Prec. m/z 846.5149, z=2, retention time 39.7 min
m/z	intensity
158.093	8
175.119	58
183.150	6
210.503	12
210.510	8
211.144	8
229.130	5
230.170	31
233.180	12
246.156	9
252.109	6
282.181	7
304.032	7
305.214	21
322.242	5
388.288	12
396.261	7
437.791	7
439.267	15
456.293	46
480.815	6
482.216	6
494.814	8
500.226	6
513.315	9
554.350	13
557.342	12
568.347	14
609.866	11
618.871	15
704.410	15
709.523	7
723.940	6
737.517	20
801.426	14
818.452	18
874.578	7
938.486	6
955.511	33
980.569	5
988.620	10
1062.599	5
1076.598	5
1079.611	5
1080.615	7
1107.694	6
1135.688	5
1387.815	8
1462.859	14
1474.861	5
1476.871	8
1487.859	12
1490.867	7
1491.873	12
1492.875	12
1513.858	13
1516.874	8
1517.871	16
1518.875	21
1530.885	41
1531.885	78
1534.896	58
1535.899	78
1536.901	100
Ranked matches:
- (+304.21)-K(+304.21)HNFTPLAR (0.99)
Mods: a TMTpro tag on the N-terminus and a TMTpro tag on K1
Molecular formula: C65[13C]14H128N18[15N]4O18
Precursor mass error: +1.4 ppm
Share of listed intensity explained: 36%
Cleavages seen: 7 of 8
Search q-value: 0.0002
Protein: 3-ketoacyl-CoA thiolase, mitochondrial (Acaa2, P13437)
Position in protein: 270-278
Species: Rattus norvegicus
Precursor neutral mass: 1691.015 Da
Order taken from the database: P6-L7
Marked peaks:
158.093	8	y1-NH3
175.119	58	y1
183.150	6	unassigned
210.503	12	unassigned
210.510	8	unassigned
211.144	8	unassigned
229.130	5	y2-NH3
230.170	31	unassigned
233.180	12	unassigned
246.156	9	y2
252.109	6	unassigned
282.181	7	int PLA
304.032	7	unassigned
305.214	21	cleaved tag
322.242	5	unassigned
388.288	12	unassigned
396.261	7	unassigned
437.791	7	unassigned
439.267	15	y4-NH3
456.293	46	y4
480.815	6	unassigned
482.216	6	unassigned
494.814	8	unassigned
500.226	6	int HNFT
513.315	9	unassigned
554.350	13	unassigned
557.342	12	y5
568.347	14	b4++
609.866	11	b5-H2O++
618.871	15	b5++
704.410	15	y6
709.523	7	a1
723.940	6	b7++
737.517	20	b1
801.426	14	y7-NH3
818.452	18	y7
874.578	7	b2
938.486	6	y8-NH3
955.511	33	y8
980.569	5	unassigned
988.620	10	b3
1062.599	5	unassigned
1076.598	5	unassigned
1079.611	5	unassigned
1080.615	7	unassigned
1107.694	6	a4
1135.688	5	b4
1387.815	8	unassigned
1462.859	14	unassigned
1474.861	5	unassigned
1476.871	8	unassigned
1487.859	12	unassigned
1490.867	7	unassigned
1491.873	12	unassigned
1492.875	12	unassigned
1513.858	13	unassigned
1516.874	8	unassigned
1517.871	16	unassigned
1518.875	21	unassigned
1530.885	41	unassigned
1531.885	78	unassigned
1534.896	58	unassigned
1535.899	78	unassigned
1536.901	100	unassigned

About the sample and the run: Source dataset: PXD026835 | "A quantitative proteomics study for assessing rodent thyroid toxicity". The sample was taken from Rattus norvegicus. Tissue lysed in RIPA buffer with inhibitors; SP3 digestion with trypsin; TMTpro 16-plex labelling; two fractions; nano-LC (UltiMate 3000, NanoMate ESI) on Q Exactive HF, top-15 data-dependent acquisition. Sample details: strain: Wistar (RjHan:WI), male; material: liver; fraction: 1. Digestion protease: trypsin. Peptides were fragmented with HCD and the spectra were recorded on Q Exactive HF.